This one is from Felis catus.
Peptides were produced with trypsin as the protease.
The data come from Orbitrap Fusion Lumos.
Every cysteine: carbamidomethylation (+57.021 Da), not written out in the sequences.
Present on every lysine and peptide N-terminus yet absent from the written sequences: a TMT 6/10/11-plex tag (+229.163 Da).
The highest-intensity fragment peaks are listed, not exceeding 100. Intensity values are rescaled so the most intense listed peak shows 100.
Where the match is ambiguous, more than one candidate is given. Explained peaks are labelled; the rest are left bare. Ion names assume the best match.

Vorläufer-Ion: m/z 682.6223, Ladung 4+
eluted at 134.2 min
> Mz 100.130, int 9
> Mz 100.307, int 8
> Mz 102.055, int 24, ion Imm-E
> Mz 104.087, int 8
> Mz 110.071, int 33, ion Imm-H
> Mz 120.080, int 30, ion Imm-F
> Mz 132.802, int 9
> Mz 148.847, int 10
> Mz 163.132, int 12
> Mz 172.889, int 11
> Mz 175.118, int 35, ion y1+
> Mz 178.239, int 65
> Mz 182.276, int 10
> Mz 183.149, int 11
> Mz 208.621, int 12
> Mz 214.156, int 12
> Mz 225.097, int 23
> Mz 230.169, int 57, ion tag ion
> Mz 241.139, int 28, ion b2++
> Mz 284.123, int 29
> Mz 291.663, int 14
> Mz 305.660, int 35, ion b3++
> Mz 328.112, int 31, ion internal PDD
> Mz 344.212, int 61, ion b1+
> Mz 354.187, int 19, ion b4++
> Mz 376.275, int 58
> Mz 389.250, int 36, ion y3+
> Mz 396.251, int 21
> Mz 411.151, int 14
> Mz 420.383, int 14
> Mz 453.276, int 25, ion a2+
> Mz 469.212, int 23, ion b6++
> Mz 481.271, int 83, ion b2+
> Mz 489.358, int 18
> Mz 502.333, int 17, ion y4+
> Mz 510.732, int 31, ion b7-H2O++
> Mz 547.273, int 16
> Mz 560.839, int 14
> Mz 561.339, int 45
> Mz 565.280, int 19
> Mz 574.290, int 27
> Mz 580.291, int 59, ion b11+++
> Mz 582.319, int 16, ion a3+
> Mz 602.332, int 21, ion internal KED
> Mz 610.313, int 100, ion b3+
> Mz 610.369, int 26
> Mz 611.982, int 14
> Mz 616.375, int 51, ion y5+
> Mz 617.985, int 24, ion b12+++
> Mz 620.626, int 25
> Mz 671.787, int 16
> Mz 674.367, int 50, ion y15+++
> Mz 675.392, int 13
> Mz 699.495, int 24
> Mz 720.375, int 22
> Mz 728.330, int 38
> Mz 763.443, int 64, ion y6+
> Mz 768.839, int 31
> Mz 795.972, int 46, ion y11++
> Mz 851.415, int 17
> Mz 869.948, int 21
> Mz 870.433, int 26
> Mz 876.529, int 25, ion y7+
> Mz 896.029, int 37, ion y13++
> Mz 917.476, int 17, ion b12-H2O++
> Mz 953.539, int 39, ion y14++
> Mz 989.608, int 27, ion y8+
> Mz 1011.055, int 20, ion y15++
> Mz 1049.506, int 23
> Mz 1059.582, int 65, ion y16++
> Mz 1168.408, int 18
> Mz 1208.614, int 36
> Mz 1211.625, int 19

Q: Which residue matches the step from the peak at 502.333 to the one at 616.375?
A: The match is asparagine (N): gap 114.042, residue mass 114.043.

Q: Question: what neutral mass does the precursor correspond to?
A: Subtract 1.00728 from the m/z and multiply the result by 4: 2726.460 Da.

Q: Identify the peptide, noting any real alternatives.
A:
1) NHEPDDTVKEDLIFNIITR, 99%

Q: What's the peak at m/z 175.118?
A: The peak at m/z 175.118 is the ion y1+, which here means the last residue (R), charge 1+.

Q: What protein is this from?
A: Transmembrane protein 126A (TMEM126A, A0ABI7Z9V1), residues 9 to 27.

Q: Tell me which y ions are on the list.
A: y1, y3, y4, y5, y6, y7, y8, y11, y13, y14, y15 and y16.